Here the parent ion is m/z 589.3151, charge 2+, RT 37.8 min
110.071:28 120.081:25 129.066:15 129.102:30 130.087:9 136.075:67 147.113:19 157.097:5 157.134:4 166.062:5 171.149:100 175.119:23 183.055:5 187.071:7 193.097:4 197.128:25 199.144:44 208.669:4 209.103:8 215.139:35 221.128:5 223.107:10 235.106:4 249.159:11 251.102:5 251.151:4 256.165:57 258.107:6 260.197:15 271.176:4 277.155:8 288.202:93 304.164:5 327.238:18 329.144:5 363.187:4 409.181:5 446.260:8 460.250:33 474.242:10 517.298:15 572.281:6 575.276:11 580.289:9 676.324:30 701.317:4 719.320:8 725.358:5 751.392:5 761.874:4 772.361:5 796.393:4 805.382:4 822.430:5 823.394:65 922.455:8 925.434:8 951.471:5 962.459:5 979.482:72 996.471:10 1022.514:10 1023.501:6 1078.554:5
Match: VVGVFTDGDLR - 99%
Modified residues: none
Calculated mass: 1176.6139 Da
Error: +1.5 ppm
Intensity explained: 57%
Cleavages seen: 9 of 10
Precursor neutral mass: 1176.616 Da
Order not shown by the fragments: G8-D9
Fragment matches: 120.081 imm(F), 129.102 VG-CO internal, 157.097 VG internal, 171.149 a2, 175.119 y1, 199.144 b2, 256.165 b3, 271.176 y2-NH3, 288.202 y2, 304.164 GVF internal, 460.250 y4, 575.276 y5, 676.324 y6, 805.382 y7-H2O, 823.394 y7, 922.455 y8, 962.459 y9-NH3, 979.482 y9, 1078.554 y10

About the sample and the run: Protein digestion was performed with trypsin. Spectra from Q Exactive, fragmentation method HCD.